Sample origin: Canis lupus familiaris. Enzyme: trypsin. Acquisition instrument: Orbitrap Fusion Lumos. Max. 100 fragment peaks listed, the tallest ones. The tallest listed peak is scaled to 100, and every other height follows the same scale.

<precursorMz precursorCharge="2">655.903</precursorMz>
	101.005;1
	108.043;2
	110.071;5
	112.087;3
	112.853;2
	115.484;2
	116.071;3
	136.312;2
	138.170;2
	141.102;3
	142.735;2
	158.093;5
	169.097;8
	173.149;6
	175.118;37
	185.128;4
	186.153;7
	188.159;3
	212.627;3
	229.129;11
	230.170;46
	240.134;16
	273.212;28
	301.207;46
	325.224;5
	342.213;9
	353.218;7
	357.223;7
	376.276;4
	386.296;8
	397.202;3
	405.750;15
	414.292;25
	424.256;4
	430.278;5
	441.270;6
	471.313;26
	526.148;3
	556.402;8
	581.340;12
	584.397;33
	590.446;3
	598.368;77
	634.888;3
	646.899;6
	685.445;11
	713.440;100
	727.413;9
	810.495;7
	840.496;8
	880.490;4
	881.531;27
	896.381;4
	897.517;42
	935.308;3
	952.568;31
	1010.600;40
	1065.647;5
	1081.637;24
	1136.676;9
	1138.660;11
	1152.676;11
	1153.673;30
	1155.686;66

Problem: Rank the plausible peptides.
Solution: [TMT6plex]-ALGLEPAALAR
Confidence: 0.99

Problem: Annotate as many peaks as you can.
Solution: y1 = 175.12; y4 = 430.28; y6 = 598.37; y7 = 727.41; y8 = 840.50; y9 = 897.52; y10 = 1010.60; b1 = 301.21; b2 = 414.29; b3 = 471.31; b4 = 584.40; b5 = 713.44; b6 = 810.50; b7 = 881.53; b8 = 952.57; b9 = 1065.65; y1-NH3 = 158.09; y2-NH3 = 229.13; y3-NH3 = 342.21; y6-NH3 = 581.34; y9-NH3 = 880.49; a1 = 273.21; a2 = 386.30; a4 = 556.40; a5 = 685.45; precursor-H2O++ = 646.90; internal PA-CO = 141.10; internal PA = 169.10; internal AL = 185.13; internal PAA = 240.13; internal PAAL = 353.22; internal PAALA = 424.26; imm(R-NH3) = 112.09; intact tag = 230.17